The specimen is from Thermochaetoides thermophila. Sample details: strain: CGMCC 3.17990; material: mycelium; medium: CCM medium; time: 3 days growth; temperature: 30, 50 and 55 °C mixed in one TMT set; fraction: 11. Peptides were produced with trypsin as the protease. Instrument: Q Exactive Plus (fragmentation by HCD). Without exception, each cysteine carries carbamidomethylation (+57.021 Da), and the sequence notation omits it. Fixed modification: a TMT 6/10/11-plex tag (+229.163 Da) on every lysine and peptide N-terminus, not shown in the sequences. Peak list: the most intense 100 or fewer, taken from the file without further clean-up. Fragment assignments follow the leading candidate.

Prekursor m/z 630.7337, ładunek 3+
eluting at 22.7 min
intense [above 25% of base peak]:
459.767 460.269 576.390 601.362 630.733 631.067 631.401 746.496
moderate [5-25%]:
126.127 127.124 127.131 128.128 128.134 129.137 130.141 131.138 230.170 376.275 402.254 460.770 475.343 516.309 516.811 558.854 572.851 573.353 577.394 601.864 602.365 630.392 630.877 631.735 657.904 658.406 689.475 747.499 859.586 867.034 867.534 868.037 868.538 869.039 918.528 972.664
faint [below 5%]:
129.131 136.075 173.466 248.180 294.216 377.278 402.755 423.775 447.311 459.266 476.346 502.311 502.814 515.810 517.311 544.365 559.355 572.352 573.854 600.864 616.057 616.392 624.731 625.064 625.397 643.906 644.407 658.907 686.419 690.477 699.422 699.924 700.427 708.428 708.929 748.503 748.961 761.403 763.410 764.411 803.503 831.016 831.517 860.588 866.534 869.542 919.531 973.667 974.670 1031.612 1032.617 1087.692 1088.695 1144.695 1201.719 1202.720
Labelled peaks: 376.275 y1 +K | 475.343 y2 +V | 576.390 y3 +T | 689.475 y4 +I | 746.496 y5 +G | 859.586 y6 +I | 972.664 y7 +I | 1087.692 y8 +D | 294.216 b1++ +K | 803.503 b3 +TD | 402.254 b3++ | 918.528 b4 +D | 459.767 b4++ | 1031.612 b5 +I | 516.309 b5++ | 1144.695 b6 +I | 572.851 b6++ | 1201.719 b7 +G | 601.362 b7++ | 657.904 b8++ +I | 708.428 b9++ +T | 699.422 b9-H2O++ | 748.961 b10-H2O++ | 624.731 prec-H2O+++ | 630.733 prec+++ | 230.170 intact tag | 126.127 reporter ion | 127.124 reporter ion | 127.131 reporter ion | 128.128 reporter ion | 128.134 reporter ion | 129.131 reporter ion | 129.137 reporter ion | 130.141 reporter ion | 131.138 reporter ion | 377.278 y1 isotope | 402.755 b3++ isotope | 460.269 b4++ isotope | 460.770 b4++ 2nd isotope | 476.346 y2 isotope | 516.811 b5++ isotope | 517.311 b5++ 2nd isotope | 573.353 b6++ isotope | 573.854 b6++ 2nd isotope | 577.394 y3 isotope | 601.864 b7++ isotope | 602.365 b7++ 2nd isotope | 625.064 prec-H2O+++ isotope | 625.397 prec-H2O+++ 2nd isotope | 631.067 prec+++ isotope | 631.401 prec+++ 2nd isotope | 631.735 prec+++ 3rd isotope | 658.406 b8++ isotope | 658.907 b8++ 2nd isotope | 690.477 y4 isotope | 699.924 b9-H2O++ isotope | 700.427 b9-H2O++ 2nd isotope | 708.929 b9++ isotope | 747.499 y5 isotope | 748.503 y5 2nd isotope | 860.588 y6 isotope | 919.531 b4 isotope | 973.667 y7 isotope | 974.670 y7 2nd isotope | 1032.617 b5 isotope | 1088.695 y8 isotope | 1202.720 b7 isotope
Peptide candidates: {"KTDDIIGITVK": 0.99}
Modifications: only the fixed ones
Formula: C77[13C]12H155N16[15N]3O24
Precursor mass error: -0.7 ppm
Bond coverage: 9 of 10
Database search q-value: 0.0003
Organism: Chaetomium thermophilum
Observed mass: 1889.179 Da